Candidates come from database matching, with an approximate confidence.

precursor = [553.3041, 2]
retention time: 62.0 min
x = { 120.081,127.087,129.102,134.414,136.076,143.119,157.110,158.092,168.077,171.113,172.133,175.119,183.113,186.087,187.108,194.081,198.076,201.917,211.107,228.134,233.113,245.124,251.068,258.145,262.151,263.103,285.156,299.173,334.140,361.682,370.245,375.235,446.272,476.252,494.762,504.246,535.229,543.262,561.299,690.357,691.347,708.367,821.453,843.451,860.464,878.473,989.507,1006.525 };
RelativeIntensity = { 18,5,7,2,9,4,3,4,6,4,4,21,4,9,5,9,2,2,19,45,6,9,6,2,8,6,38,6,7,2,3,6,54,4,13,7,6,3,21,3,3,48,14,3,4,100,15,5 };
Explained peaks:
  120.081 immonium F
  143.119 internal GI-CO
  157.110 y1-H2O
  158.092 y1-NH3
  171.113 internal GI
  175.119 y1
  186.087 internal QG
  211.107 b2-NH3
  228.134 b2
  245.124 y2-NH3
  262.151 y2
  263.103 internal FD
  285.156 b3
  299.173 internal QGI
  334.140 internal FDA
  375.235 y3
  446.272 y4
  494.762 y9-H2O²⁺
  561.299 y5
  690.357 y6-H2O
  691.347 y6-NH3
  708.367 y6
  821.453 y7
  860.464 y8-H2O
  878.473 y8
  989.507 y9-NH3
  1006.525 y9
Likeliest peptide: VQGIFDAISR
Conf.: firm, 99%
Modifications: none
Chemical formula: C49H80N14O15
Calculated monoisotopic mass: 1104.5928 Da
Share of listed intensity explained: 83%
Bonds covered: 9 of 9
Organism: Echinicola pacifica
Neutral mass: 1104.594 Da
Residues whose order the peaks leave open: none

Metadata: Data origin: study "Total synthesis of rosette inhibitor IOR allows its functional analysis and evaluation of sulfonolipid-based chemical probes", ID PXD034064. The peptides result from digestion with trypsin.